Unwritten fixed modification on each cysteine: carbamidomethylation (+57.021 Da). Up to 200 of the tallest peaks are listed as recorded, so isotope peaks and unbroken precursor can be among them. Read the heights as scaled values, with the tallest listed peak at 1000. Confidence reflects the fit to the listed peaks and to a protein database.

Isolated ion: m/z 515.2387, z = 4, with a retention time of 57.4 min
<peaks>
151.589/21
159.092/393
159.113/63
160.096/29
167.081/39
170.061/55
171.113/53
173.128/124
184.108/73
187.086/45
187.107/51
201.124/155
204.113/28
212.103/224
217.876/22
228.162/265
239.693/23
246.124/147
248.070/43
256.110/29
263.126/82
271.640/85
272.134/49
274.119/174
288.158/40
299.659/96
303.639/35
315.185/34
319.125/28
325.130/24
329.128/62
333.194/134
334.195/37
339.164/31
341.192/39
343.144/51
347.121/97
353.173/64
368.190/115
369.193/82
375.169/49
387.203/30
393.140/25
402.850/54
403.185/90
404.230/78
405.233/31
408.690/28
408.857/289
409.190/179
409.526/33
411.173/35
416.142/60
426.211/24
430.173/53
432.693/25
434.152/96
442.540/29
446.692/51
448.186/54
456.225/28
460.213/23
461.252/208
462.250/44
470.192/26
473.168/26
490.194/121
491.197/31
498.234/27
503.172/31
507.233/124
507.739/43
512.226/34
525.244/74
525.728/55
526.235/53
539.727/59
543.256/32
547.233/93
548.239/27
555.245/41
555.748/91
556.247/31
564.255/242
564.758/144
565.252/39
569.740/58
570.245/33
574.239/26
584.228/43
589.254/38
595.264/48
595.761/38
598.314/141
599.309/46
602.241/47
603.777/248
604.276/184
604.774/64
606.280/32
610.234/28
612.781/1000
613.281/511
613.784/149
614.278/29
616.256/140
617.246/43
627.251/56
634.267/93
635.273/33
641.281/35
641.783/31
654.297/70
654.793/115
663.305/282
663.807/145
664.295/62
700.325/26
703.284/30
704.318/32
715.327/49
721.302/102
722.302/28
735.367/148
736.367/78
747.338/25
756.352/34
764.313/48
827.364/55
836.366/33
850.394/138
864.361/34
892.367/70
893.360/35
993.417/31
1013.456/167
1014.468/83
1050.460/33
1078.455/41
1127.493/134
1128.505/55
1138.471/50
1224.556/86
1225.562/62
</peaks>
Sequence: ISWCSVTPNYDHHGAWK (0.99)
Mass error: +2.1 ppm
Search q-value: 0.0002
Neutral mass: 2056.926 Da
Assignments:
159.092  W immonium
159.113  int SV-CO
160.096  W immonium+i
173.128  a2
184.108  int PN-CO
187.107  int SV
201.124  b2
212.103  int PN
246.124  int SW-CO
248.070  int CS
256.110  int SW-H2O
274.119  int SW
288.158  int SVT
299.659  y5(2+)
333.194  y2
334.195  y2+i
368.190  y6(2+)
375.169  int PNY
387.203  b3
393.140  int NYD
403.185  int HHGA
404.230  y3
405.233  y3+i
408.857  y10(3+)
409.190  y10(3+)+i
409.526  y10(3+)+2i
416.142  int SWC-H2O
434.152  int SWC
442.540  y11(3+)
448.186  int CSVT
461.252  y4
490.194  int PNYD
491.197  int PNYD+i
498.234  y8-H2O(2+)
507.233  y8(2+)
507.739  y8(2+)+i
547.233  b4
548.239  b4+i
555.245  y9-H2O(2+)
555.748  y9-NH3(2+)
556.247  y9-NH3(2+)+i
564.255  y9(2+)
564.758  y9(2+)+i
598.314  y5
603.777  y10-H2O(2+)
604.276  y10-H2O(2+)+i
604.774  y10-H2O(2+)+2i
612.781  y10(2+)
613.281  y10(2+)+i
613.784  y10(2+)+2i
616.256  b5-H2O
627.251  int PNYDH
634.267  b5
635.273  b5+i
654.297  y11-H2O(2+)
654.793  y11-NH3(2+)
663.305  y11(2+)
663.807  y11(2+)+i
704.318  y12-NH3(2+)
715.327  b6-H2O
735.367  y6
736.367  y6+i
756.352  y13(2+)
764.313  int PNYDHH
827.364  y14-H2O(2+)
836.366  y14(2+)
850.394  y7
1013.456  y8
1014.468  y8+i
1127.493  y9
1128.505  y9+i
1224.556  y10
1225.562  y10+i

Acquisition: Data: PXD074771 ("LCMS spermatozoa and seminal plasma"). Derived from Equus caballus. Sample details: material: seminal plasma. Cleaved with trypsin. The peptide ions were fragmented by HCD; the mass spectrometer was Q Exactive HF.